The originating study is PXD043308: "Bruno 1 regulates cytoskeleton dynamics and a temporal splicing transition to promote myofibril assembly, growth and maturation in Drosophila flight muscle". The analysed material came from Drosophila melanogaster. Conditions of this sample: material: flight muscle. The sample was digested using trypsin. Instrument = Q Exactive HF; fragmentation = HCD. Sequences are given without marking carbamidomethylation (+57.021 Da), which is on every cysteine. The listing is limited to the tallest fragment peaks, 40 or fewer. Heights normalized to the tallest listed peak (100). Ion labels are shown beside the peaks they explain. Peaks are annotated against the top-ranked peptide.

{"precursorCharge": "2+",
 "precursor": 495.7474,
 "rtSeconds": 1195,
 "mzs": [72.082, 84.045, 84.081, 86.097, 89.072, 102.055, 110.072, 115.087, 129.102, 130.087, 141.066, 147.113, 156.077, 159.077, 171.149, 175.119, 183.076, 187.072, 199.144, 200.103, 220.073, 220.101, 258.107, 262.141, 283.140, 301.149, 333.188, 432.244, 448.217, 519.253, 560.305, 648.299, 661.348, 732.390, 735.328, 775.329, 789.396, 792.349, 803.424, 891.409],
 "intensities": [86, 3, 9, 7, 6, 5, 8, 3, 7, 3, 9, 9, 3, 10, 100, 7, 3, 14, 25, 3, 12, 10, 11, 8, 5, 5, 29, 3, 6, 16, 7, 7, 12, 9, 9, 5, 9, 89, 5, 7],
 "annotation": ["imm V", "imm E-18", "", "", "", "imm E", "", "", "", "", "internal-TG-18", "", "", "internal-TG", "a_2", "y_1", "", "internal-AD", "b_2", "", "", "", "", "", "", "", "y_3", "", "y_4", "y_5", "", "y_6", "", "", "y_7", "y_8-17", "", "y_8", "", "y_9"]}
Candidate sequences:
1) VVGSEADTGR [99%]
Elemental formula: C39H67N13O17
Matched intensity: 73%
Stretches of unproven order: T8-G9